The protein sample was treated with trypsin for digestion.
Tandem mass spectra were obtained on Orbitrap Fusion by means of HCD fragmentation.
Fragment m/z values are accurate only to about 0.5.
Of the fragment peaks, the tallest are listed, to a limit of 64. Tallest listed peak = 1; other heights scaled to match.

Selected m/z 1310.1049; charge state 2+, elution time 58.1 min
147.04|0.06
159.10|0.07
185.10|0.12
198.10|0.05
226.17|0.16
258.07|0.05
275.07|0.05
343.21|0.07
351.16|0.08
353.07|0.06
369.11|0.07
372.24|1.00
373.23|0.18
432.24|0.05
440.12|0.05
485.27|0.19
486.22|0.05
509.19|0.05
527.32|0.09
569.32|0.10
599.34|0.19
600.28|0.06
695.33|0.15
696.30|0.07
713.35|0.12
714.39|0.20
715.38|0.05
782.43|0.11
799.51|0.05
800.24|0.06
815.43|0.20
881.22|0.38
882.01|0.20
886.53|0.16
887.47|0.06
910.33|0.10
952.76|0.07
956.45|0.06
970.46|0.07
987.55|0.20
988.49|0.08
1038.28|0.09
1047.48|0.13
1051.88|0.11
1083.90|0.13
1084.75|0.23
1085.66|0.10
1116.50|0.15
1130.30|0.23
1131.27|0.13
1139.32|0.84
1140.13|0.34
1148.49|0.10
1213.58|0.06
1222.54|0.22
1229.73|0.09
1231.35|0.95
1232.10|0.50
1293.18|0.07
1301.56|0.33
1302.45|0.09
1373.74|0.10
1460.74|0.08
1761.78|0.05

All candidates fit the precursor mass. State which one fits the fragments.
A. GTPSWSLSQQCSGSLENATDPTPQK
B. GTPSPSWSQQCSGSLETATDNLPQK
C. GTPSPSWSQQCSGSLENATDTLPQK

B, that is, GTPSPSWSQQCSGSLETATDNLPQK. Matched ions (b and y): 8 for A, 24 for B and 20 for C.

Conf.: 0.99
Peak labels: 147.04 = y1, 275.07 = y2, 372.24 = y3, 485.27 = y4, 599.34 = y5, 714.39 = y6, 815.43 = y7, 886.53 = y8, 987.55 = y9, 1116.50 = y10, 1229.73 = y11, 1373.74 = y13, 1460.74 = y14, 1047.48 = y19^2+, 1139.32 = y21^2+, 1231.35 = y23^2+, 343.21 = b4, 440.12 = b5, 527.32 = b6, 713.35 = b7, 800.24 = b8, 258.07 = y2-NH3, 970.46 = y9-NH3, 509.19 = b6-H2O, 695.33 = b7-H2O, 910.33 = b9-H2O, 782.43 = b8-H2O or y15^2+, 1301.56 = prec-H2O^2+, 373.23 = y3 isotope, 486.22 = y4 isotope, 600.28 = y5 isotope, 715.38 = y6 isotope, 887.47 = y8 isotope, 988.49 = y9 isotope